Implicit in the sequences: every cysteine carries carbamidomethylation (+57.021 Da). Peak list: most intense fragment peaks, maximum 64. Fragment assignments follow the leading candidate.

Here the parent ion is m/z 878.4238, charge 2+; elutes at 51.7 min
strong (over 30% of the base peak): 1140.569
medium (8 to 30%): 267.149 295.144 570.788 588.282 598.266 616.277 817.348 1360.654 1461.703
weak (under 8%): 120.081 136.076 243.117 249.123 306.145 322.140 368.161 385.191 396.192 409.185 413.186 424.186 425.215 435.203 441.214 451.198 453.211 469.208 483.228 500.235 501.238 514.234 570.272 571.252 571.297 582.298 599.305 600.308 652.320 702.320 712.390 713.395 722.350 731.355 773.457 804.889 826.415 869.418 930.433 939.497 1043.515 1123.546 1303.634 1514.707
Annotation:
425.215 y3
588.282 y4
702.320 y5
817.348 y6
930.433 y7
1043.515 y8
1140.569 y9
570.788 y9²⁺
1303.634 y10
652.320 y10²⁺
1360.654 y11
1461.703 y12
731.355 y12²⁺
804.889 y13²⁺
295.144 b2
396.192 b3
453.211 b4
616.277 b5
826.415 b7
939.497 b8
570.272 y4-H2O
571.252 y4-NH3
1123.546 y9-NH3
722.350 y12-H2O²⁺
435.203 b4-H2O
598.266 b5-H2O
267.149 a2
869.418 precursor-H2O²⁺
249.123 internal FT
306.145 internal FTG
322.140 internal TGY
469.208 internal FTGY
120.081 F immonium
136.076 Y immonium
Top candidate: FFTGYPLIDNYSYR, confident, 99%
Mass error: +1.5 ppm
Share of listed intensity explained: 86%
Measured neutral mass: 1754.833 Da

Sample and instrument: Recorded for this sample: run type: standard. Fragmented using HCD. The sample consists of synthetic peptides.